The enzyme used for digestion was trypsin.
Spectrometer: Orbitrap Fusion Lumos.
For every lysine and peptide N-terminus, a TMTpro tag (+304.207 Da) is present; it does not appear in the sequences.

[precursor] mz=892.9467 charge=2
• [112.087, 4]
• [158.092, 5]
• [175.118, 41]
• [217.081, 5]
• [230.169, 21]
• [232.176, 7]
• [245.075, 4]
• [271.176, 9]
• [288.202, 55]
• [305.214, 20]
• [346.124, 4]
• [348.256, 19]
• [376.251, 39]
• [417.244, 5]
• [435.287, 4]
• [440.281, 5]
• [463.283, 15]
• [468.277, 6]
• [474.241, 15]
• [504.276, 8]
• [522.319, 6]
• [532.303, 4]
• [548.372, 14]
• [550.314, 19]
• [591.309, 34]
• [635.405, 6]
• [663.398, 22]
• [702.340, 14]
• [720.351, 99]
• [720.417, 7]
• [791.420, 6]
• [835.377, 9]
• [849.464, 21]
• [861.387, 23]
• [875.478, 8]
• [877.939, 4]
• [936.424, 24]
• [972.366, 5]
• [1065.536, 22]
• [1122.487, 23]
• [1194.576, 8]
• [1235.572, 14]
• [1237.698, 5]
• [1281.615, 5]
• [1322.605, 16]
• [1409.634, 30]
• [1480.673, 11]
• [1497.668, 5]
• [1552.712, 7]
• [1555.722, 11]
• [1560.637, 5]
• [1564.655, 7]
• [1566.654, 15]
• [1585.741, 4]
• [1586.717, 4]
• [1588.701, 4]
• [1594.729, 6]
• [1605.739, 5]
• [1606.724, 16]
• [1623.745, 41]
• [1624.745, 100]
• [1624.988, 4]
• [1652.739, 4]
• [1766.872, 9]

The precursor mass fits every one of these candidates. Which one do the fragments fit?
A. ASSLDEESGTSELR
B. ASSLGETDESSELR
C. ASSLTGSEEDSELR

(B)
The matched b and y ions number 14 for A, 21 for B and 14 for C.

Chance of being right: 99%
Matched peaks: {"720.351": "y6", "288.202": "y2", "175.118": "y1", "376.251": "b1", "591.309": "y5", "1409.634": "y13", "936.424": "y8", "1122.487": "y10", "1065.536": "b8", "663.398": "b4", "849.464": "b6", "305.214": "whole tag", "550.314": "b3", "348.256": "a1", "1322.605": "y12", "463.283": "b2", "702.340": "y6-H2O", "1235.572": "y11", "835.377": "y7", "271.176": "y2-NH3", "1194.576": "b9", "504.276": "y4", "720.417": "b5", "522.319": "a3", "635.405": "a4", "158.092": "y1-NH3", "217.081": "int TD", "1281.615": "b10", "417.244": "y3", "532.303": "b3-H2O", "435.287": "a2", "245.075": "int DE", "112.087": "imm(R-NH3)", "346.124": "int ETD"}